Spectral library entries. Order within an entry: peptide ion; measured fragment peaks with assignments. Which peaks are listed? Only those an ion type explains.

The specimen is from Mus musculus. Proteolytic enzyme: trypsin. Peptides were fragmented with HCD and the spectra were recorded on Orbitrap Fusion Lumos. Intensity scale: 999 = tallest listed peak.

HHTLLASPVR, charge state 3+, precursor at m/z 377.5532
- (175.120 990) (y1)
- (186.124 373) (y3²⁺)
- (275.127 562) (b2)
- (354.214 257) (y3-NH3)
- (371.241 796) (y3)
- (458.270 826) (y4)
- (489.260 477) (b4)
- (529.312 999) (y5)
Probability: 0.99